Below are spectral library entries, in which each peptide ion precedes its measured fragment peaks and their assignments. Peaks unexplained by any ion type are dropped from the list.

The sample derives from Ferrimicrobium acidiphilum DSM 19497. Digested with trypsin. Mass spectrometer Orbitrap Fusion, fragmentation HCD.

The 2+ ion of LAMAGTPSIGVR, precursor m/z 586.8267
(157.134 | 18) a2
(158.092 | 7) y1-NH3
(175.090 | 11) internal AM-CO
(185.128 | 28) b2
(203.085 | 12) internal AM
(316.169 | 12) b3
(485.765 | 14) y10-H2O++
(628.380 | 83) y6
(729.420 | 22) y7
(768.440 | 16) y8-H2O
(786.449 | 100) y8
(839.477 | 14) y9-H2O
(857.485 | 78) y9
(1059.575 | 15) y11
Match confidence: 99%

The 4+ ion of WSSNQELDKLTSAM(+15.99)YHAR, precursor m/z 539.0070
(159.091 | 58) imm W
(274.119 | 12) b2
(382.680 | 9) y6++
(383.218 | 13) y3
(426.195 | 10) y7++
(476.722 | 22) y8++
(533.267 | 19) y9++
(534.753 | 73) precursor-NH3++++
(535.004 | 100) precursor-NH3++++ 13C
(546.280 | 26) y4
(597.316 | 9) y10++
(598.298 | 23) y15+++
(627.307 | 26) y16+++
(629.320 | 14) y5-CH4SO
(654.833 | 23) y11++
(656.317 | 37) y17+++
(693.317 | 12) y5
(711.368 | 28) y12++
(764.350 | 10) y6
(775.890 | 31) y13++
(787.390 | 11) y7-CH4SO
(831.413 | 13) y14-NH3++
(839.914 | 11) y14++
(851.384 | 19) y7
(896.937 | 9) y15++
(952.439 | 21) y8
Match confidence: 99%

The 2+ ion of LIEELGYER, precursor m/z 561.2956
(175.119 | 3) y1
(199.181 | 47) a2
(227.176 | 18) b2
(243.134 | 2) internal IE
(259.093 | 2) internal EE
(304.162 | 3) y2
(319.169 | 2) y5++
(354.165 | 2) internal IEE-H2O
(356.219 | 4) b3
(372.177 | 4) internal IEE
(457.264 | 1) a4
(467.227 | 3) y3
(485.261 | 6) b4
(524.247 | 26) y4
(637.331 | 17) y5
(748.360 | 1) y6-H2O
(766.373 | 23) y6
(877.403 | 7) y7-H2O
(895.415 | 100) y7
(1008.499 | 9) y8
Match confidence: 99%

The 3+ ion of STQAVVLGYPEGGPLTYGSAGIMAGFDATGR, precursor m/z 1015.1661
(232.140 | 8) y2
(333.189 | 7) y3
(388.184 | 23) b4
(404.226 | 19) y4
(459.255 | 6) a5
(469.243 | 12) b5-H2O
(487.253 | 40) b5
(519.252 | 16) y5
(551.287 | 8) internal PEGGPL
(568.315 | 13) b6-H2O
(586.324 | 35) b6
(666.323 | 16) y6
(681.394 | 10) b7-H2O
(699.406 | 24) b7
(723.345 | 92) y7
(738.421 | 7) b8-H2O
(756.430 | 21) b8
(794.382 | 68) y8
(901.479 | 14) b9-H2O
(919.494 | 60) b9
(925.424 | 98) y9
(941.452 | 8) y20-NH3++
(1038.505 | 26) y10
(1054.003 | 18) y22-H2O++
(1063.009 | 100) y22++
(1095.527 | 94) y11
(1144.541 | 15) y23++
(1145.041 | 25) y23++ 13C
(1166.566 | 24) y12
(1173.046 | 15) y24++
(1173.554 | 27) y24++ 13C
(1229.598 | 10) y25++
(1253.604 | 16) y13
(1310.617 | 59) y14
(1469.767 | 6) b15
(1473.682 | 28) y15
(1474.684 | 28) y15 13C
(1574.729 | 14) y16
Match confidence: 99%